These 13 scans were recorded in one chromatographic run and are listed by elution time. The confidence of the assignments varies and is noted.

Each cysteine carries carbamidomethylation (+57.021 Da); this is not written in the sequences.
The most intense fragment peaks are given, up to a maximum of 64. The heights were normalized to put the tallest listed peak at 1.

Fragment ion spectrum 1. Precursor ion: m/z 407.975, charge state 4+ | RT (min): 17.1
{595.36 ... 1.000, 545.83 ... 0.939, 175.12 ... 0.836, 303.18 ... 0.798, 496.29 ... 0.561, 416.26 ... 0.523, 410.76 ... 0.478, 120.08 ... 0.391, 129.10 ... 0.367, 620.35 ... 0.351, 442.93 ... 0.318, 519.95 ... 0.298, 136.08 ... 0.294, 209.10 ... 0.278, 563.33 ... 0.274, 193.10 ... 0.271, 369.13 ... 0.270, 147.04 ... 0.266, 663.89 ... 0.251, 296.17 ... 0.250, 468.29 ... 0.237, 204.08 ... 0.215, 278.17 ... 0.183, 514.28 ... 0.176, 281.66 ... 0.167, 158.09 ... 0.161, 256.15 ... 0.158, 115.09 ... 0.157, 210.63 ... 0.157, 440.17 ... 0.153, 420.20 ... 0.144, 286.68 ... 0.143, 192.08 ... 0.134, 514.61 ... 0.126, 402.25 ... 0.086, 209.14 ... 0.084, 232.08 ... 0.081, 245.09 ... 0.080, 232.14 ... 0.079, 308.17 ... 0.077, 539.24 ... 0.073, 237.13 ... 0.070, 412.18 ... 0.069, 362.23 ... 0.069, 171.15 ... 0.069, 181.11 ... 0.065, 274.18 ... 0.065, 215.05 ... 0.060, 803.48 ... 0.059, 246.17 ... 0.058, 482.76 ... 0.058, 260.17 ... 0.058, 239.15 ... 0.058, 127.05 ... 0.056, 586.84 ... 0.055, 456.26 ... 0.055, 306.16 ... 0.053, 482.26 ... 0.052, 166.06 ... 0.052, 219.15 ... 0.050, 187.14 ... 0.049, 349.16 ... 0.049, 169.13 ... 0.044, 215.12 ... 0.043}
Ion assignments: y1 +R = 175.12 | y4 +PPV = 468.29 | y6²⁺ +VR = 362.23 | y7²⁺ +P = 410.76 | y7³⁺ = 274.18 | y9²⁺ +GN = 496.29 | y10²⁺ +V = 545.83 | y11²⁺ +V = 595.36 | y12²⁺ +H = 663.89 | y12³⁺ = 442.93 | y14³⁺ +CA = 519.95 | b2 +AC = 232.08 | b4 +AH = 440.17 | b5 +V = 539.24 | y1-NH3 = 158.09 | y7-NH3 = 803.48 | y7-NH3²⁺ = 402.25 | y11-NH3²⁺ = 586.84 | a2 = 204.08 | a4 = 412.18 | internal-AH-CO = 181.11 | internal-AH = 209.10 | internal-HV-CO = 209.14 | internal-HV = 237.13 | internal-AHV = 308.17 | internal-CAH = 369.13
Candidate: ACAHVVGNPVRPPVR (prob. 99%)

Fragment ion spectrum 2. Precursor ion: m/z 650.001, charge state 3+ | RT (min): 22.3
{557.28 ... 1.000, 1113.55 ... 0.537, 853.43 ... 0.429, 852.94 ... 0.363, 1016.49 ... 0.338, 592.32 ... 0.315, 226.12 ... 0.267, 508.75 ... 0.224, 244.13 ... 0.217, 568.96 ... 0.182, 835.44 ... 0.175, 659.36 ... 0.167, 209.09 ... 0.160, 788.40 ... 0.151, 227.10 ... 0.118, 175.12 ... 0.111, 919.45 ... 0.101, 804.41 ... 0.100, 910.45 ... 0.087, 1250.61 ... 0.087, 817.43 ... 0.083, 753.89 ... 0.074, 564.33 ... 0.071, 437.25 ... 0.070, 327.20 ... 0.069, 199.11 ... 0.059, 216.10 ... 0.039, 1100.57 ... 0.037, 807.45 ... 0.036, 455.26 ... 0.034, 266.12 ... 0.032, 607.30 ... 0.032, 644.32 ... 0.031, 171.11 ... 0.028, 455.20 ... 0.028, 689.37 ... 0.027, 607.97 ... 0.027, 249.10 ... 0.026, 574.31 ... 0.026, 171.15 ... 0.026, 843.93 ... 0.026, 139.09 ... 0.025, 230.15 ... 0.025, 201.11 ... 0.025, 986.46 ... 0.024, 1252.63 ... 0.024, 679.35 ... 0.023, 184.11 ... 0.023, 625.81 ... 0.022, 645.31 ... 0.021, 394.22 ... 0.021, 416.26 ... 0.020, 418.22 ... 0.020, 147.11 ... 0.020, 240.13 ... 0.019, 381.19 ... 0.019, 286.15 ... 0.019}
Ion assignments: y1 +R = 175.12 | y3 +IQ = 416.26 | y5 +GW = 659.36 | y6 +E = 788.40 | y7 +M = 919.45 | y8 +P = 1016.49 | y8²⁺ = 508.75 | y9 +P = 1113.55 | y9²⁺ = 557.28 | y10 +H = 1250.61 | y10²⁺ = 625.81 | y12²⁺ +KQ = 753.89 | y13²⁺ +T = 804.41 | y14²⁺ +P = 852.94 | y14³⁺ = 568.96 | y15²⁺ +D = 910.45 | y15³⁺ = 607.30 | b2 +KD = 244.13 | b7 = 835.44 | b7²⁺ = 418.22 | y2-NH3 = 286.15 | y14-H2O²⁺ = 843.93 | b2-H2O = 226.12 | b2-NH3 = 227.10 | b7-H2O = 817.43 | a7 = 807.45 | parent-NH3³⁺ = 644.32 | internal-PT-CO = 171.11 | internal-PT = 199.11 | internal-TK = 230.15 | internal-QH = 266.12 | internal-PTK = 327.20 | internal-KQH = 394.22 | internal-PTKQ = 455.26 | internal-PTKQH = 592.32 | internal-PTKQHP = 689.37 | y14²⁺ iso1 = 853.43
Candidate: KDPTKQHPPMEGWIQR (prob. 99%)

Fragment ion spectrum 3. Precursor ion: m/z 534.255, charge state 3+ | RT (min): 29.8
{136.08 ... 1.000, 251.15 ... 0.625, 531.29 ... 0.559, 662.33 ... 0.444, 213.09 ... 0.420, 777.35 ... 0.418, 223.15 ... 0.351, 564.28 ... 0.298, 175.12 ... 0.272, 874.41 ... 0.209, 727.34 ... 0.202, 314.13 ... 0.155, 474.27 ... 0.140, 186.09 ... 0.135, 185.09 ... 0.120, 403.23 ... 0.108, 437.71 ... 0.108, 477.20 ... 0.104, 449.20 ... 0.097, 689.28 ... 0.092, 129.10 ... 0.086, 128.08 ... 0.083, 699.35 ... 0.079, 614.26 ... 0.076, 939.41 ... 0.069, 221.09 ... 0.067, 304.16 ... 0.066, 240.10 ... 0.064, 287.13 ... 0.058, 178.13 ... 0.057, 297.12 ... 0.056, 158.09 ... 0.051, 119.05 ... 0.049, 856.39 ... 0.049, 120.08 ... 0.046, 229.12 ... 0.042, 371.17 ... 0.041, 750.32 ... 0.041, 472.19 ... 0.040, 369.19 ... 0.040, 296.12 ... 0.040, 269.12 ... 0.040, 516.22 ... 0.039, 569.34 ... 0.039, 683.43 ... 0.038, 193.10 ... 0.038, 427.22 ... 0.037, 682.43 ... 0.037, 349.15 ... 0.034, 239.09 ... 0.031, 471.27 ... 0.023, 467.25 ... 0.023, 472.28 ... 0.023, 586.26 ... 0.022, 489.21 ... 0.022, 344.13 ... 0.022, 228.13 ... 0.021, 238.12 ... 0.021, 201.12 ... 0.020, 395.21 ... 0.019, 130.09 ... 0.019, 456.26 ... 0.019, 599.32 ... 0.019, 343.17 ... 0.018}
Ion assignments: y1 +R = 175.12 | y2 +E = 304.16 | y3 +V = 403.23 | y4 +A = 474.27 | y5 +G = 531.29 | y6 +M = 662.33 | y7 +D = 777.35 | y8 +P = 874.41 | y8²⁺ = 437.71 | b2 +HL = 251.15 | b5 +PTD = 564.28 | b6 +Y = 727.34 | b8 +PD = 939.41 | y1-NH3 = 158.09 | y2-NH3 = 287.13 | y4-H2O = 456.26 | y8-H2O = 856.39 | a2 = 223.15 | a6 = 699.35 | internal-PD-CO = 185.09 | internal-VE-CO = 201.12 | internal-PD = 213.09 | internal-GAV = 228.13 | internal-VE = 229.12 | internal-PTD-H2O = 296.12 | internal-PTD = 314.13 | internal-PDM = 344.13 | internal-LPTD = 427.22 | internal-PDMGA = 472.19 | internal-PTDY = 477.20 | internal-PTDYPD = 689.28 | imm(Y) = 136.08
Candidate: HLPTDYPDMGAVER (prob. 99%)

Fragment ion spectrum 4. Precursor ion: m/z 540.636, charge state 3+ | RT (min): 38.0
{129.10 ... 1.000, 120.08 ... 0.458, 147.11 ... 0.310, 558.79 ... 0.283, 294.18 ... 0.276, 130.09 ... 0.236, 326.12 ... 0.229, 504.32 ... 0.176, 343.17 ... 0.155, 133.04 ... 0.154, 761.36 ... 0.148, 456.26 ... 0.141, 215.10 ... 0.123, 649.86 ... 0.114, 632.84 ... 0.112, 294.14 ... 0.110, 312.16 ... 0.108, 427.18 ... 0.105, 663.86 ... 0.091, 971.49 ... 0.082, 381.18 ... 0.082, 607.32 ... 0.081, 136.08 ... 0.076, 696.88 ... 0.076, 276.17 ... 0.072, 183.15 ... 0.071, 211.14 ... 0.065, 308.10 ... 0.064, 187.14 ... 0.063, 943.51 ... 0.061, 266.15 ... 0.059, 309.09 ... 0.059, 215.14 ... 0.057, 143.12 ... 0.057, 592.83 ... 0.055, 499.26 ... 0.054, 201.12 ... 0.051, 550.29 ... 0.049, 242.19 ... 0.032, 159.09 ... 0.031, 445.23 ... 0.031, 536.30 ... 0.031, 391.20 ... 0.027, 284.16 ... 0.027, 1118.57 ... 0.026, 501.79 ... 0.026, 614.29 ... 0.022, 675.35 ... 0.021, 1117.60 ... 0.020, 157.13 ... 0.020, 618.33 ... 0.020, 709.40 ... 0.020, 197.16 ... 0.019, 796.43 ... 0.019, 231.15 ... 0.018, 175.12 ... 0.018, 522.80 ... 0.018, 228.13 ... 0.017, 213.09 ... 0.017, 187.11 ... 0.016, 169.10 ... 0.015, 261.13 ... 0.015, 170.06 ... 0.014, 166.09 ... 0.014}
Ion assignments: y1 +K = 147.11 | y2 +F = 294.18 | y4 +PI = 504.32 | y9²⁺ = 501.79 | y10 +D = 1117.60 | y11²⁺ +F = 632.84 | y12²⁺ +K = 696.88 | b3 +GGL = 228.13 | b6 +KFD = 618.33 | b7 +G = 675.35 | b11²⁺ = 558.79 | b12²⁺ +P = 607.32 | b13²⁺ +I = 663.86 | y1-H2O = 129.10 | y1-NH3 = 130.09 | y2-H2O = 276.17 | internal-ARD = 343.17 | internal-KFD = 391.20 | imm(F) = 120.08
Candidate: GGLKFDGVARDPIFK (prob. 99%)

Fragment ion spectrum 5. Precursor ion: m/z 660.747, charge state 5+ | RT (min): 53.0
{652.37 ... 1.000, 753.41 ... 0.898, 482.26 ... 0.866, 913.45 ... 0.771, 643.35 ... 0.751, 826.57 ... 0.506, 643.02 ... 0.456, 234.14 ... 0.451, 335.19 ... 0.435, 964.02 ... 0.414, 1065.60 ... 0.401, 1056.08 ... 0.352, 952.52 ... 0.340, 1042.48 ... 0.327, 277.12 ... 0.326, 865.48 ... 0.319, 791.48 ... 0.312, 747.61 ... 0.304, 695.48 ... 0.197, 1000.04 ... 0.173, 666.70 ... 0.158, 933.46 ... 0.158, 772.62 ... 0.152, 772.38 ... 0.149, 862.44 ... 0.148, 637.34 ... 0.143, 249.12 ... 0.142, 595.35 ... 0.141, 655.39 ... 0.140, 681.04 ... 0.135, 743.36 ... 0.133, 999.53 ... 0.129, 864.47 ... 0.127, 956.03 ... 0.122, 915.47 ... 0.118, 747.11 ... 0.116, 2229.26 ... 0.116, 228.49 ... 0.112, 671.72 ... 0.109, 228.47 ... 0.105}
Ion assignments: y2 +SK = 234.14 | y3 +T = 335.19 | y4 +F = 482.26 | y5 +I = 595.35 | y6 +G = 652.37 | y7 +T = 753.41 | y8 +C = 913.45 | y9 +E = 1042.48 | b6 = 655.39 | b9 +PAE = 952.52 | b10 +L = 1065.60 | b18²⁺ = 964.02 | b18³⁺ = 643.02 | b20²⁺ +IA = 1056.08 | internal-FT = 249.12 | internal-FE = 277.12 | b18³⁺ iso1 = 643.35
Candidate: VTAIRNPAELPHKDLGVDIAFECTGIFTSK (prob. 90%)

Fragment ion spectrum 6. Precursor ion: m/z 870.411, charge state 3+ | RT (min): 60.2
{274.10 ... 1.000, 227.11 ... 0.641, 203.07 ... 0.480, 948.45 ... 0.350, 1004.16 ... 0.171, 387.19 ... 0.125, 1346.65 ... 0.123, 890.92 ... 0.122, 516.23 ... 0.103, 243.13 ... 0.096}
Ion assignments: y2 +AH = 227.11 | y9 = 948.45 | y13 = 1346.65 | y17²⁺ = 890.92 | b2 +SD = 203.07 | b3 +A = 274.10 | b4 +I = 387.19 | b5 +E = 516.23 | internal-IE = 243.13
Candidate: SDAIEAELGFTEGPMIHADDLAVAH (prob. 90%)

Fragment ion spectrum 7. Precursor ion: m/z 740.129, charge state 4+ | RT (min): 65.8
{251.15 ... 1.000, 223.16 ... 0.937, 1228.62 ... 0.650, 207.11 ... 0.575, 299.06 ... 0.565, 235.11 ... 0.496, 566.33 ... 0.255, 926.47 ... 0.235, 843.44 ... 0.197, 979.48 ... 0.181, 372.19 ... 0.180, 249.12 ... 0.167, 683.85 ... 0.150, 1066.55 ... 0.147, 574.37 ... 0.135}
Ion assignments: y5 = 574.37 | y9 = 1066.55 | y12²⁺ +TAQ = 683.85 | y16²⁺ = 926.47 | b2 +YA = 235.11 | a2 = 207.11
Candidate: YAIDATKLETELGWTAQETFDTGLRK (prob. 60%)

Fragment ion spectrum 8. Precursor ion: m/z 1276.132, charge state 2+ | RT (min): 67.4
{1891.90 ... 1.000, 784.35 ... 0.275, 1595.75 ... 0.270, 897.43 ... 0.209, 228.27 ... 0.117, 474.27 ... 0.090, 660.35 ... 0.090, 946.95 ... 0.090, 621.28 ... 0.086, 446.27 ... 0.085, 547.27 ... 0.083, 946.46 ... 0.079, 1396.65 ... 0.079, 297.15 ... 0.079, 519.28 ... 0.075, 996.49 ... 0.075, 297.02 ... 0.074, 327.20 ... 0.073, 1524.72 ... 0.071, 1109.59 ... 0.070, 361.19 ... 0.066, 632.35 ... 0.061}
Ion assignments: y5 = 621.28 | y6 +Y = 784.35 | y7 +L = 897.43 | y9 +IV = 1109.59 | y12 +GDD = 1396.65 | y13 +Q = 1524.72 | y14 +A = 1595.75 | y17 +PAQ = 1891.90 | y17²⁺ = 946.46 | b4 = 327.20 | b5 +F = 474.27 | b6 +W = 660.35 | a5 = 446.27 | a6 = 632.35 | internal-PAQ = 297.15
Candidate: GVIGFWPAQAQGDDIVLYTDETR (prob. 99%)

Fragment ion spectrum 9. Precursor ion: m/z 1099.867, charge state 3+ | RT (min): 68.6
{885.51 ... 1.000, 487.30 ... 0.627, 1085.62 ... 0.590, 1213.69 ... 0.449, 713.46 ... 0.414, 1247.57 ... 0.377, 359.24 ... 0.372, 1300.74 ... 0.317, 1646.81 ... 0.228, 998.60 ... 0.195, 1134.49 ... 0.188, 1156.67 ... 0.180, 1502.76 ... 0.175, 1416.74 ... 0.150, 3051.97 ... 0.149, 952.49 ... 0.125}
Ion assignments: y3 +ALR = 359.24 | y5 +GA = 487.30 | y7 +IL = 713.46 | y9 +GD = 885.51 | y10 +L = 998.60 | y11 +S = 1085.62 | y12 +A = 1156.67 | y13 +G = 1213.69 | y14 +S = 1300.74 | y16 +SD = 1502.76 | y18 +GS = 1646.81 | b10 = 1134.49 | b11 +I = 1247.57 | y20-H2O²⁺ = 952.49
Candidate: SLEM(ox)AEEKEAIEQFGSSDSGASLGDILGAALR (prob. 90%)

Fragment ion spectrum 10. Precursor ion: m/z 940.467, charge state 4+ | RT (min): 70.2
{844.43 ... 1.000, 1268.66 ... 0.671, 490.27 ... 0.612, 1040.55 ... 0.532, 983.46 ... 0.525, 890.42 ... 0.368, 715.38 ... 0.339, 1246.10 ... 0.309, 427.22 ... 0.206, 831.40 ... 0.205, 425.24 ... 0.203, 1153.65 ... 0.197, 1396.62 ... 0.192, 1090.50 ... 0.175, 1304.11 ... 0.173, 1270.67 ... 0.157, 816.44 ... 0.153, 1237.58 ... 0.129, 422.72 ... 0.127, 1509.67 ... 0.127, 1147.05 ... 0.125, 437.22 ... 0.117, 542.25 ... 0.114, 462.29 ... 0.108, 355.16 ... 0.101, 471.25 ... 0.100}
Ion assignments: y3 +FDR = 437.22 | y11 = 1396.62 | y12 +I = 1509.67 | y15²⁺ +GNV = 890.42 | y16²⁺ +W = 983.46 | y18²⁺ +DV = 1090.50 | y19²⁺ +L = 1147.05 | y21²⁺ +PT = 1246.10 | b4 = 490.27 | b6 +PQ = 715.38 | b7 +E = 844.43 | b7²⁺ = 422.72 | b8²⁺ +P = 471.25 | b9 +V = 1040.55 | b10 +L = 1153.65 | b11 +D = 1268.66 | y21-NH3²⁺ = 1237.58 | a7 = 816.44 | internal-PQE = 355.16 | internal-PVLD = 425.24 | internal-LDPT = 427.22
Candidate: RGYLPQEPVLDPTLDVWGNVIADCEDKQIFDR (prob. 90%)

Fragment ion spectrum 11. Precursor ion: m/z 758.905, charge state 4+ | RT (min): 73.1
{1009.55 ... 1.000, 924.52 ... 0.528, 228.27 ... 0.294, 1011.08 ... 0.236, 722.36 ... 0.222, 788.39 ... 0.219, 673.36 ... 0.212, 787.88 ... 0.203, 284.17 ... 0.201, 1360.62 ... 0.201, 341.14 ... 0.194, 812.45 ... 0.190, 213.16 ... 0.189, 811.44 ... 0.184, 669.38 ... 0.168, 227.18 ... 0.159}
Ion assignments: y6 = 669.38 | y8 +AA = 811.44 | y9 +I = 924.52 | y20²⁺ = 1009.55 | y20³⁺ = 673.36 | b2 +VL = 213.16 | b7 = 788.39 | internal-LI = 227.18 | internal-PGEG = 341.14 | y8 iso1 = 812.45
Candidate: VLMDESLVQPGEGEVIADLIIAAHADAKK (prob. 60%)

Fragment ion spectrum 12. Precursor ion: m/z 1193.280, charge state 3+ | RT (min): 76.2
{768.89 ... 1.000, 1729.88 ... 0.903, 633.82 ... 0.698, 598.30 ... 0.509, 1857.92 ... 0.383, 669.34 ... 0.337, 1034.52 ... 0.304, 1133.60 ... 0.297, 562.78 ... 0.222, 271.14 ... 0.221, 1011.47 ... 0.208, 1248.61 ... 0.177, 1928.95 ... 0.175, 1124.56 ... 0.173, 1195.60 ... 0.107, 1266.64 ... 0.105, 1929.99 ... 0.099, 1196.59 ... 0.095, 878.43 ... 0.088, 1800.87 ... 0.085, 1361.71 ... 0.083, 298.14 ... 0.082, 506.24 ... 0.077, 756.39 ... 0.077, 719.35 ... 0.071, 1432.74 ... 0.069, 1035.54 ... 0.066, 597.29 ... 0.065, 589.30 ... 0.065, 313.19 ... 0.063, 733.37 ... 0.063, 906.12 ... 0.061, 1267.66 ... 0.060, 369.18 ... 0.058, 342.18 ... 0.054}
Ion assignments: y8 = 878.43 | y9 +R = 1034.52 | y10 +V = 1133.60 | y11 +D = 1248.61 | y12 +L = 1361.71 | y13 +A = 1432.74 | y16 +PAE = 1729.88 | y18 +GA = 1857.92 | y19 +A = 1928.95 | b10 = 1011.47 | b11 +L = 1124.56 | b12 +A = 1195.60 | b13 +A = 1266.64 | b3-H2O = 342.18 | internal-AAQ = 271.14 | internal-PAE = 298.14 | internal-QAI = 313.19 | internal-APAE = 369.18 | internal-PLQSY = 589.30 | internal-PAEALD = 597.29
Candidate: VPYYTTSAGALAAAQAIAGAPAEALDVRPLQSYAAE (prob. 90%)

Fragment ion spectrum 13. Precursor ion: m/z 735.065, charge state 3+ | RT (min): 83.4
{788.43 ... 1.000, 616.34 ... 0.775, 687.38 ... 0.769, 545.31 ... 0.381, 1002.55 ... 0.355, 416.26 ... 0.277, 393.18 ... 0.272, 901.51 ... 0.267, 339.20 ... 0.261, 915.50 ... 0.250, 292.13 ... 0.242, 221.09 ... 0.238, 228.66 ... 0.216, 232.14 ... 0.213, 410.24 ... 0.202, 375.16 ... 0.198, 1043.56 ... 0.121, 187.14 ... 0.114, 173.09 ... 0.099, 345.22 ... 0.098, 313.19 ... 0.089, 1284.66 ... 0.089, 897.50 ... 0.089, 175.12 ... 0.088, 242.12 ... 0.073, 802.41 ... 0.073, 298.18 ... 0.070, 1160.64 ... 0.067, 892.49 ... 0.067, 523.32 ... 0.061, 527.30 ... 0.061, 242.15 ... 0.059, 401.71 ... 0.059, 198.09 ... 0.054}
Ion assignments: y1 +R = 175.12 | y2 +G = 232.14 | y3 +L = 345.22 | y4 +A = 416.26 | y5 +E = 545.31 | y6 +A = 616.34 | y7 +A = 687.38 | y8 +T = 788.43 | y9 +L = 901.51 | y10 +T = 1002.55 | y12 +SA = 1160.64 | b2 +YG = 221.09 | b3 +A = 292.13 | b4 +T = 393.18 | b8 = 802.41 | b9 +I = 915.50 | b10 +Q = 1043.56 | y5-H2O = 527.30 | b4-H2O = 375.16 | b13-H2O = 1284.66 | internal-AT = 173.09 | internal-LQ = 242.15 | internal-LQA = 313.19 | internal-PLQ = 339.20 | internal-PLQA = 410.24
Candidate: YGATPLQAIQSATLTAAEALGR (prob. 99%)

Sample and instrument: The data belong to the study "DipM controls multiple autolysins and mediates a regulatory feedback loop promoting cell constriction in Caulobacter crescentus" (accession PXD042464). Origin (species): Caulobacter vibrioides. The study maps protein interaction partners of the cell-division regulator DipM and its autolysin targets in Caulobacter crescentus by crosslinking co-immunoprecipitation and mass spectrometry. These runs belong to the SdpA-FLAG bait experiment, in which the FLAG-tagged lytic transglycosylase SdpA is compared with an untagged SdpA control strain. Recorded for this sample: strain: NA1000 derivative; material: cells; extract: anti-FLAG co-immunoprecipitation after formaldehyde crosslinking. Protein digestion was performed with trypsin. Acquisition details: instrument Q Exactive Plus, fragmentation HCD.